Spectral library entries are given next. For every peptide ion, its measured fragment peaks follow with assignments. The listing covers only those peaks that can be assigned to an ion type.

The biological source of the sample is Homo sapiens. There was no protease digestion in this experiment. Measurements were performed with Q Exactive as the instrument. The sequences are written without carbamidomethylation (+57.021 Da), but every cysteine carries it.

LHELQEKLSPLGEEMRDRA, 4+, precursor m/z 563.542
1. 101.071=1 (immonium Q)
2. 102.056=3 (immonium E)
3. 110.072=14 (immonium H)
4. 173.128=1 (int. LS-CO)
5. 183.149=2 (int. PL-CO)
6. 201.123=2 (int. LS)
7. 211.144=1 (int. PL)
8. 223.156=4 (a2)
9. 246.156=3 (y2)
10. 251.150=12 (b2)
11. 267.108=2 (int. HE)
12. 324.666=4 (y5++)
13. 371.193=1 (int. ELQ)
14. 380.193=5 (b3)
15. 389.186=2 (y6++)
16. 493.273=2 (b4)
17. 501.266=2 (y13+++)
18. 508.252=1 (int. HELQ)
19. 578.777=3 (y10-NH3++)
20. 621.339=2 (b5)
21. 713.360=1 (y18+++)
22. 750.375=3 (b6)
23. 860.463=2 (b7-H2O)
24. 878.466=4 (b7)
25. 963.432=3 (y8)
26. 991.558=2 (b8)
27. 1076.515=3 (y9)
28. 1173.568=38 (y10)
29. 1260.599=39 (y11)
30. 1373.684=37 (y12)
31. 1501.776=12 (y13)
32. 1630.817=7 (y14)
33. 1758.872=3 (y15)
34. 1871.960=11 (y16)
35. 1982.999=16 (y17-H2O)
36. 2001.006=35 (y17)
37. 2138.064=67 (y18)
38. 2251.138=100 (parent)
Est. probability: 99%